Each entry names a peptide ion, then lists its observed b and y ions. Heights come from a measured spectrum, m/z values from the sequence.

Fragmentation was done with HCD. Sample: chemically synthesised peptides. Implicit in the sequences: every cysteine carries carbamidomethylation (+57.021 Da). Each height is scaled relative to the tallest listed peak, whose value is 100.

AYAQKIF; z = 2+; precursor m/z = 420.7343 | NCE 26
166.086 33 y1
235.108 61 b2
279.170 4 y2
303.684 5 y5^2+
306.145 8 b3
385.216 18 y6^2+
407.265 33 y3
434.203 6 b4
535.324 21 y4
562.298 7 b5
606.361 100 y5
675.382 19 b6
769.424 11 y6

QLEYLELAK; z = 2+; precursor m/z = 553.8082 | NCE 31
147.113 37 y1
218.150 45 y2
242.150 13 b2
287.184 2 y5^2+
331.234 46 y3
368.716 4 y6^2+
371.193 8 b3
460.277 58 y4
573.361 75 y5
736.424 89 y6
776.383 1 b6
865.467 100 y7
978.551 12 y8

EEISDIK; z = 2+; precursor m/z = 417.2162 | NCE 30
147.113 54 y1
259.092 11 b2
260.197 82 y2
288.174 5 y5^2+
375.224 16 y3
462.256 100 y4
575.340 48 y5
704.383 4 y6

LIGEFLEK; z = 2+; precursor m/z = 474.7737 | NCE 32
147.113 5 y1
227.175 9 b2
276.155 13 y2
389.239 10 y3
536.308 13 y4
560.308 1 b5
665.350 3 y5
722.372 100 y6
835.456 22 y7

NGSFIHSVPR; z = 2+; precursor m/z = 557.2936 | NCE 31
172.072 17 b2
175.119 6 y1
259.104 17 b3
272.172 26 y2
298.169 24 y5^2+
354.711 10 y6^2+
371.240 11 y3
406.172 10 b4
428.245 14 y7^2+
458.272 52 y4
471.761 16 y8^2+
500.272 19 y9^2+
519.256 4 b5
595.331 100 y5
656.315 9 b6
708.415 38 y6
743.347 4 b7
842.416 3 b8
855.484 24 y7
942.516 10 y8
999.537 3 y9

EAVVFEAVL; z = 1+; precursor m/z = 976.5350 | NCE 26
201.087 6 b2
231.170 2 y2
300.155 28 b3
399.224 27 b4
431.250 2 y4
546.292 34 b5
578.318 6 y5
675.335 32 b6
677.387 1 y6
746.372 100 b7
845.440 27 b8

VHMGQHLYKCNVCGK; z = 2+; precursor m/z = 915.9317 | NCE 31
204.134 17 y2
237.135 75 b2
364.165 90 y3
368.175 44 b3
463.233 12 y4
553.255 23 b5
577.276 11 y5
684.819 18 b11^2+
690.314 23 b6
732.348 14 y12^2+
734.353 19 b12^2+
737.307 26 y6
797.868 100 y13^2+
803.398 38 b7
814.368 27 b13^2+
842.879 8 b14^2+
865.402 31 y7
866.397 57 y14^2+
966.461 27 b8
1028.465 45 y8
1094.556 17 b9
1141.549 32 y9
1278.608 25 y10
1368.630 17 b11
1463.688 33 y12
1467.698 22 b12
1594.729 23 y13

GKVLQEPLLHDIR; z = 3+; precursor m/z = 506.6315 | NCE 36
175.119 14 y1
186.124 46 b2
270.648 16 y4^2+
285.192 22 b3
288.203 100 y2
327.190 7 y5^2+
328.192 1 b6^2+
383.732 2 y6^2+
398.276 5 b4
403.230 17 y3
432.259 18 y7^2+
526.335 2 b5
540.289 37 y4
560.809 1 y9^2+
617.351 3 y10^2+
653.373 33 y5
655.377 11 b6
752.430 2 b7
766.457 13 y6
863.510 74 y7
865.514 8 b8
992.552 21 y8
1120.611 6 y9
1233.695 1 y10

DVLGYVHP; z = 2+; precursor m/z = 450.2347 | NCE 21
116.071 3 y1
215.103 55 b2
253.130 7 y2
328.187 9 b3
343.187 26 y6^2+
352.198 4 y3
385.208 2 b4
515.261 8 y4
572.283 60 y5
685.367 100 y6
784.399 2 b7

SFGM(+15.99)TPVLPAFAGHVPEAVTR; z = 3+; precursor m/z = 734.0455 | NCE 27
235.108 9 b2
292.129 13 b3
439.165 10 b4
446.272 2 y4
454.751 2 y8^2+
483.262 1 y9^2+
540.212 7 b5
592.315 2 y11^2+
672.367 30 y6
676.359 45 y13^2+
732.902 19 y14^2+
771.436 6 y7
782.436 5 y15^2+
830.962 100 y16^2+
849.417 1 b8
881.486 28 y17^2+
908.495 3 y8
955.004 2 y18^2+
965.516 6 y9
983.514 16 y19^2+
1036.553 4 y10
1183.622 2 y11
1351.712 13 y13

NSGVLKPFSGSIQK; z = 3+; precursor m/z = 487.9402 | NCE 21
147.113 2 y1
202.082 23 b2
259.104 6 b3
310.174 2 y6^2+
358.172 6 b4
432.235 7 y8^2+
471.256 2 b5
475.287 1 y4
496.282 9 y9^2+
532.309 4 y5
552.824 35 y10^2+
602.358 14 y11^2+
619.341 5 y6
630.869 100 y12^2+
674.385 25 y13^2+
766.409 1 y7
863.462 15 y8

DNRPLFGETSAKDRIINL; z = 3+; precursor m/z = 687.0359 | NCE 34
132.102 43 y1
230.077 11 b2
246.145 39 y2
386.178 70 b3
400.706 13 b7^2+
436.272 16 y7^2+
465.227 16 b8^2+
471.790 17 y8^2+
515.306 18 y9^2+
565.830 27 y10^2+
596.315 84 b5
630.351 11 y11^2+
658.862 10 y12^2+
716.347 13 b13^2+
732.396 7 y13^2+
743.441 73 y6
794.397 41 b14^2+
800.405 79 b7
850.939 27 b15^2+
871.536 78 y7
907.481 54 b16^2+
929.448 100 b8
942.573 62 y8
964.503 24 b17^2+
1029.605 66 y9
1117.527 13 b10
1130.653 30 y10
1188.564 17 b11
1316.717 9 y12
1431.686 6 b13

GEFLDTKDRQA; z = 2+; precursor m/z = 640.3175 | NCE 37
187.071 37 b2
309.172 2 y5^2+
334.140 31 b3
359.696 12 y6^2+
374.215 27 y3
417.209 9 y7^2+
447.224 1 b4
473.751 12 y8^2+
489.242 21 y4
547.285 11 y9^2+
617.337 22 y5
718.384 64 y6
833.411 100 y7
946.495 40 y8
1093.564 18 y9

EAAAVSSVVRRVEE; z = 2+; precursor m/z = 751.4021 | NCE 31
148.060 3 y1
201.087 6 b2
272.124 43 b3
277.103 4 y2
343.161 56 b4
442.230 14 b5
487.275 2 y8^2+
529.262 3 b6
530.791 4 y9^2+
532.273 6 y4
563.820 14 b11^2+
613.354 5 b12^2+
615.844 2 y11^2+
651.362 6 y12^2+
677.875 56 b13^2+
686.881 100 y13^2+
970.532 4 b10
1060.575 2 y9
1230.680 2 y11